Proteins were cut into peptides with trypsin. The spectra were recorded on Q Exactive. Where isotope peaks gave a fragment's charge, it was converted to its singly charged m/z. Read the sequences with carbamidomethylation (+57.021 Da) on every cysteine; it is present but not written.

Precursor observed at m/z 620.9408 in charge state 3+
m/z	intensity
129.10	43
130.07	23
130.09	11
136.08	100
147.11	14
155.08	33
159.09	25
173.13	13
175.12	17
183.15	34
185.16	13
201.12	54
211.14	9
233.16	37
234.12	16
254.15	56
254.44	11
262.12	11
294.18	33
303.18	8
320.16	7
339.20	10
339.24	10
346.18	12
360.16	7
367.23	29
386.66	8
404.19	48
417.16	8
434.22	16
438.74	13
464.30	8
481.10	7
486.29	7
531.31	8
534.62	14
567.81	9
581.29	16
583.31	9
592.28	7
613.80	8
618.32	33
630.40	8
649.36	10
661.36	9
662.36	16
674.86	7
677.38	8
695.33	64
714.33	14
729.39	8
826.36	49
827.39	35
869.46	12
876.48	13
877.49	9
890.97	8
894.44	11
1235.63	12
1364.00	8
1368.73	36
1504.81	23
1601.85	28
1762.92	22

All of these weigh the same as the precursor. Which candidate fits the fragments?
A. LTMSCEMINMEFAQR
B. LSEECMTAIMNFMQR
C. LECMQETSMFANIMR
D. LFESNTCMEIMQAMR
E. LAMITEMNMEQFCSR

Option B.

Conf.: 99%
Fragment assignments: a2 173.13, y1 175.12, b2 201.12, y2 303.18, y3 434.22, y4 581.29, y5 695.33, y6 826.36